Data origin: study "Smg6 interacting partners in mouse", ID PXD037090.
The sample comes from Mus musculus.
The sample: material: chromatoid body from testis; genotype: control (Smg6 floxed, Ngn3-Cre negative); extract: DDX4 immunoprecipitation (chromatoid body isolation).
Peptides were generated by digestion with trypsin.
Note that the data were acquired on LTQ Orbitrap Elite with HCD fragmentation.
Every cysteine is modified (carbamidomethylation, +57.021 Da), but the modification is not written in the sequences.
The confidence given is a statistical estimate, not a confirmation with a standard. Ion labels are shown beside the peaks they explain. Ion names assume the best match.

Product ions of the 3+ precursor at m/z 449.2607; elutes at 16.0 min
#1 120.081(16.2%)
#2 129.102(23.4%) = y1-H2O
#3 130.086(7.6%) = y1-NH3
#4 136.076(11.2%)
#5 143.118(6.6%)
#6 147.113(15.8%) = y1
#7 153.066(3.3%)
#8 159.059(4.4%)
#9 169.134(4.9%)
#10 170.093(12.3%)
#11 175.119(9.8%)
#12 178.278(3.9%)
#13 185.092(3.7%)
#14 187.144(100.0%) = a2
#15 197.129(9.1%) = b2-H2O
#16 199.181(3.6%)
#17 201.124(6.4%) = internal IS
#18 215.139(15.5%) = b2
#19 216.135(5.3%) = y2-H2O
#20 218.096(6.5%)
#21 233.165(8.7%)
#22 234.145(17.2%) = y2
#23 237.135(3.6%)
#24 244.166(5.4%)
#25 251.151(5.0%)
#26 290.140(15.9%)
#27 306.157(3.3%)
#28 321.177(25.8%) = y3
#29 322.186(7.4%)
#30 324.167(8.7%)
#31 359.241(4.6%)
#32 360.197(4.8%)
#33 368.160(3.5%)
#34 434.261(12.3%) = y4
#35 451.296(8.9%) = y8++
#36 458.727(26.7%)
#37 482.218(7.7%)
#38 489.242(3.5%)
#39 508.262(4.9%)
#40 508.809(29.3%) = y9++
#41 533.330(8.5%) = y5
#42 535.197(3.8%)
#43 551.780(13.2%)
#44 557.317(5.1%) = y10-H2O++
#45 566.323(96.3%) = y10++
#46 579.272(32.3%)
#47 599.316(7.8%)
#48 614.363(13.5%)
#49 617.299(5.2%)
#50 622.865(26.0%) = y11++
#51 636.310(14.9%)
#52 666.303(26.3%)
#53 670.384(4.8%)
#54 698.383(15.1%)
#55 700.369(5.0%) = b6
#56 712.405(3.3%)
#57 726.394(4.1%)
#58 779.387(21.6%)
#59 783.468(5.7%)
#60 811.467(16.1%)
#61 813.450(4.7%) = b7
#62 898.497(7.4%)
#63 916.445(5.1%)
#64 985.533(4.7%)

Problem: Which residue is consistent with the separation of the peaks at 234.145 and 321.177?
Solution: Difference 87.032, in line with serine (S) (residue mass 87.032).

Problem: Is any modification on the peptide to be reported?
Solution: No, none to report.

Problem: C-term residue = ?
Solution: K = lysine.

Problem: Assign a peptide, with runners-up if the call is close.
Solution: TLDDRVLVISSK
Confidence in the match: 99%
Another precursor seems to contribute: NMSVHLSPCFR (3+), giving y1 175.12, y2 322.19, y3 482.22, y4 579.27, y5 666.30, y6 779.39, y7 916.45